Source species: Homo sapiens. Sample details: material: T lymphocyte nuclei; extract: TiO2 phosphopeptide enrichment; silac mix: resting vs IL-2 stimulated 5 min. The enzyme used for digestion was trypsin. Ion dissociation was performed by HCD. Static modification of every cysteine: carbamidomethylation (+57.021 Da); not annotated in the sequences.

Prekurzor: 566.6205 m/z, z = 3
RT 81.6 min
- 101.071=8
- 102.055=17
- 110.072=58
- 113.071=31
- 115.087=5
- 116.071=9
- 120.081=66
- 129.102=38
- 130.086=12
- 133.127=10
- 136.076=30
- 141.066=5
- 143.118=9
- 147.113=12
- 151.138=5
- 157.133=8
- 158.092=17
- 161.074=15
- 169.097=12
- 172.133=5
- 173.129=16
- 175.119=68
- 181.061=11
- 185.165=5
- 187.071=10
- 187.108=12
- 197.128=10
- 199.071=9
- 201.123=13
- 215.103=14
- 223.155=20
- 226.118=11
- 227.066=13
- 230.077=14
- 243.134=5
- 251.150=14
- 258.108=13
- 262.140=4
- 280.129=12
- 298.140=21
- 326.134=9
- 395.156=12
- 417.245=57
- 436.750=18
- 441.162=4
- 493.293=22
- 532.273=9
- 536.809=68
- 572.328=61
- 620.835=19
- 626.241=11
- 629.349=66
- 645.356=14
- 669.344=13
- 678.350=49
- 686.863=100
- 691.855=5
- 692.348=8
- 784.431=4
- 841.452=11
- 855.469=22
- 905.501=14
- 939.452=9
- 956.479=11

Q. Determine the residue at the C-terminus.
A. Arginine, written R.

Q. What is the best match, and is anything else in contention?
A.
#1 (-17.03)-QDVDNASLARLDLER: almost certain

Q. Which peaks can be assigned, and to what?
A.
101.071,imm. Q
102.055,imm. E
158.092,y1-NH3
173.129,internal-SL-CO
175.119,y1
187.108,internal-DV-CO
199.071,a2
201.123,internal-SL
215.103,internal-DV
227.066,b2
230.077,internal-DN
243.134,internal-LE
298.140,a3
326.134,b3
417.245,y3
436.750,y7^2+
441.162,b4
493.293,y8^2+
532.273,y4
536.809,y9^2+
572.328,y10^2+
620.835,y11-NH3^2+
626.241,b6
629.349,y11^2+
645.356,y5
678.350,y12-NH3^2+
686.863,y12^2+
784.431,y6-NH3
855.469,y7-NH3